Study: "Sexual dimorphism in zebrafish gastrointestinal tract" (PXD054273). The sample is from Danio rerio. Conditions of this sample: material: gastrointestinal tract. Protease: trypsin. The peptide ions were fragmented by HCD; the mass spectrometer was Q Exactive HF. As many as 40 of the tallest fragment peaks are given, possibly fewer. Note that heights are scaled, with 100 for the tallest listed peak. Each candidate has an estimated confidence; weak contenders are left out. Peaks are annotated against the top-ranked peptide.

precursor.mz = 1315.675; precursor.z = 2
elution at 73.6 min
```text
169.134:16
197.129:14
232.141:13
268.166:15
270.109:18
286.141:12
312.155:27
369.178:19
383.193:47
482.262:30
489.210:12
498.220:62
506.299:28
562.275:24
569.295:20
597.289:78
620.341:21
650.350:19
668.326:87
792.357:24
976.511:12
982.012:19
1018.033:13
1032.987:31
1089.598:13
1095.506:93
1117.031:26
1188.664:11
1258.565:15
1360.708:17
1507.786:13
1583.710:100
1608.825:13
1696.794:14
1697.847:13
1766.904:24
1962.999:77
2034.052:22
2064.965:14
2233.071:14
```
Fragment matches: 506.299 y4 | 620.341 y5 | 976.511 y8 | 1089.598 y9 | 1188.664 y10 | 1360.708 y12 | 1507.786 y13 | 1608.825 y14 | 1766.904 y16 | 1962.999 y18 | 982.012 y18²⁺ | 2034.052 y19 | 312.155 b3 | 383.193 b4 | 498.220 b5 | 597.289 b6 | 668.326 b7 | 569.295 a6 | 169.134 int. PV-CO | 197.129 int. PV | 268.166 int. PVA | 286.141 int. VAD | 482.262 int. PVADV
First choice: DPVADVAPVGTTFGDVLQEVNPVYK - 99%
Chemical formula: C119H184N28O39 | Matched intensity: 60% | Cleavages seen: 14 of 24 | Protein match: Neutral ceramidase (asah2, Q5W7F1) | Residues: 604-628 | Neutral mass: 2629.335 Da